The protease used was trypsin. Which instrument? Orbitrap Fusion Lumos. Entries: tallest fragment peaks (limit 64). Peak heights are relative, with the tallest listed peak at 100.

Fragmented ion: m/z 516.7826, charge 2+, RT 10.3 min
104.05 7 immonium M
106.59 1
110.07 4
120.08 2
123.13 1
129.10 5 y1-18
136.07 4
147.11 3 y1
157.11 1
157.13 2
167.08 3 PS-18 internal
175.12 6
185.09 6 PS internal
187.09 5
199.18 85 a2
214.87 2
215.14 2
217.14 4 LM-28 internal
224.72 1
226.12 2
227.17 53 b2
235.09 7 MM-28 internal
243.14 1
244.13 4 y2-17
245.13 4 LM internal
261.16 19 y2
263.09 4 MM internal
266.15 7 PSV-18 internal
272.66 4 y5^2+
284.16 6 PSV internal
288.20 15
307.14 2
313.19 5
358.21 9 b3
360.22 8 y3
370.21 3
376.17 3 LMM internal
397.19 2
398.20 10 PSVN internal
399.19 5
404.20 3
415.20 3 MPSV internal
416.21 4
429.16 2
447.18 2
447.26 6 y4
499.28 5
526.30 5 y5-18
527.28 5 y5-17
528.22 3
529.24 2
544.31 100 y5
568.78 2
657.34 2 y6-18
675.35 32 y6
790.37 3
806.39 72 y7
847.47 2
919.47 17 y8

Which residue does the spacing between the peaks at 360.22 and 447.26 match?
The distance between the peaks is 87.04, which fits the residue mass of serine (S), 87.03.

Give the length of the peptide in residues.
9 amino acid residues.

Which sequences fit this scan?
LLMMPSVNK
Match confidence: 99%

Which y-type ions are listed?
y1, y2, y3, y4, y5, y6, y7 and y8.